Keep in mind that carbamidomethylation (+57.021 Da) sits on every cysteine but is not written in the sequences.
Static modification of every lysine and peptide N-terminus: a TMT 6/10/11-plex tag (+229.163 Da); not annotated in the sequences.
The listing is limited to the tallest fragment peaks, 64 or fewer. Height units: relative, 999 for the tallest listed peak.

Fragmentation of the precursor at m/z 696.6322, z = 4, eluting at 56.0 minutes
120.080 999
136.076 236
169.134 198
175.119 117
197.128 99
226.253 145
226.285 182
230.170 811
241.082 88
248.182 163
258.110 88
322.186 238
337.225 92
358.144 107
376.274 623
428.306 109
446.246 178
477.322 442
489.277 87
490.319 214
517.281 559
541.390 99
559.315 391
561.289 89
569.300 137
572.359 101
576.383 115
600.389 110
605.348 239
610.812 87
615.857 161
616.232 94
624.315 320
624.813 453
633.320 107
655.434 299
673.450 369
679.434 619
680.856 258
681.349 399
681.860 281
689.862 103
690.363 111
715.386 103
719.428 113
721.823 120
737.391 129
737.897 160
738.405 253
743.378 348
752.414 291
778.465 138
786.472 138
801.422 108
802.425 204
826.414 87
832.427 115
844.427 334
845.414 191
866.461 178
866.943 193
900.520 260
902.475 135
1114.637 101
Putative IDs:
* VVLNMNLTPTQGSYTFDPVTK (99%)
PTMs: only the fixed ones; Theoretical neutral mass: 2782.4981 Da; Error: +0.6 ppm; Cleavages seen: 9 of 20; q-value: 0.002; Protein: AP-3 complex subunit mu-1 (AP3M1, Q9Y2T2); Protein positions: 317-337; Protein's organism: Homo sapiens; Precursor neutral mass: 2782.500 Da; Order taken from the database: V1-V2, L7-T8, P9-D17, P18-V19
Ions assigned: 120.080 [Imm-F] | 136.076 [Imm-Y] | 230.170 [tag ion] | 337.225 [y4++] | 376.274 [y1] | 428.306 [b2] | 477.322 [y2] | 541.390 [b3] | 655.434 [b4] | 673.450 [y4] | 786.472 [b5] | 900.520 [b6] | 1114.637 [b8]

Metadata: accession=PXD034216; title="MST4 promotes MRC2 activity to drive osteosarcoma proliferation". The biological material was derived from Homo sapiens. Conditions of this sample: strain: SaOS-2; material: osteosarcoma cells; tmt mix: MST4 overexpression and empty vector control, three replicates each. Digestion protease: trypsin. MS2 spectra: HCD, acquired on Orbitrap Fusion.